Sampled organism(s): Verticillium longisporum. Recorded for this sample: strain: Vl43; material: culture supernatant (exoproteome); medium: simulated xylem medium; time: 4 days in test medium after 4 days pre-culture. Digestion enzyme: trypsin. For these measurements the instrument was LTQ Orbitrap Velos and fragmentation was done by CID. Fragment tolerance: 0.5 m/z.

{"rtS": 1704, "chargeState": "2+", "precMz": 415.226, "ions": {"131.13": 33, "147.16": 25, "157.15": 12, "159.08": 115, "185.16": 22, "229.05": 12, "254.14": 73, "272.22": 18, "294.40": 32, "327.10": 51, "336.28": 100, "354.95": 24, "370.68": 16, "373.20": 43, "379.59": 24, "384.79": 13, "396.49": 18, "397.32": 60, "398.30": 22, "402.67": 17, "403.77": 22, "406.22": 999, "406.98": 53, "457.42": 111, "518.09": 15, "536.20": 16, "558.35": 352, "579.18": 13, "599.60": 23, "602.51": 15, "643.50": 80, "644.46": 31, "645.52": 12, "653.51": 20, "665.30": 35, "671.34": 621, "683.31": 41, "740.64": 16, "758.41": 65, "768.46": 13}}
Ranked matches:
1) ASLTYFK	99%
Molecular formula: C40H60N8O11 | Share of listed intensity explained: 80% | Neutral mass: 828.437 Da
Fragment ions: 147.16 (y1+), 457.42 (y3+), 558.35 (y4+), 671.34 (y5+), 336.28 (y5++), 758.41 (y6+), 159.08 (b2+), 373.20 (b4+), 683.31 (b6+), 653.51 (y5-H2O+), 254.14 (b3-H2O+), 665.30 (b6-H2O+), 131.13 (a2+), 406.22 (precursor-H2O++)